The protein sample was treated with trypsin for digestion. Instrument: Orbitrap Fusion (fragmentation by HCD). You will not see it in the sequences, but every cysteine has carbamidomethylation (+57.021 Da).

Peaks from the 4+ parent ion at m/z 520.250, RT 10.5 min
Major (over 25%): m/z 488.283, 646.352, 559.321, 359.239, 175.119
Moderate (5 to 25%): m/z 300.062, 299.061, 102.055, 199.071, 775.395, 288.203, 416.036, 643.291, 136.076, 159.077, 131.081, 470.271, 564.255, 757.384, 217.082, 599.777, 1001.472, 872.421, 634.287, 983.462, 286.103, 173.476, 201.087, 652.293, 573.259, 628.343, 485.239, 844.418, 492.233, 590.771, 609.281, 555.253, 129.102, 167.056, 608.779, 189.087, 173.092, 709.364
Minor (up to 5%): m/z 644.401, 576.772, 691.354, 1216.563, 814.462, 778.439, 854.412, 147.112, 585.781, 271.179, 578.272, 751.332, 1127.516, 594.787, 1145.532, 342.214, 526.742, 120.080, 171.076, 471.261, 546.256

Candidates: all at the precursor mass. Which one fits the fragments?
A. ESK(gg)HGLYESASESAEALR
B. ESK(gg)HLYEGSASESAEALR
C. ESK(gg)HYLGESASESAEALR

B

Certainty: 0.99
Peak identities: 175.119 (y1), 288.203 (y2), 359.239 (y3), 488.283 (y4), 559.321 (y5), 646.352 (y6), 775.395 (y7), 217.082 (b2), 709.364 (b5), 872.421 (b6), 1001.472 (b7), 1145.532 (b9), 573.259 (b9^2+), 1216.563 (b10), 608.779 (b10^2+), 652.293 (b11^2+), 271.179 (y2-17), 342.214 (y3-17), 470.271 (y4-18), 471.261 (y4-17), 628.343 (y6-18), 757.384 (y7-18), 844.418 (y8-18), 594.787 (y12-18^2+), 199.071 (b2-18), 578.272 (b4-18), 691.354 (b5-18), 854.412 (b6-18), 983.462 (b7-18), 492.233 (b7-18^2+), 1127.516 (b9-18), 564.255 (b9-18^2+), 599.777 (b10-18^2+), 643.291 (b11-18^2+), 751.332 (b13-18^2+), 102.055 (a1), 189.087 (a2), 131.081 (int(SA-28)), 159.077 (int(SA)), 173.092 (int(AE-28)), 201.087 (int(AE)), 136.076 (Imm-Y), 609.281 (b10^2+ M+1)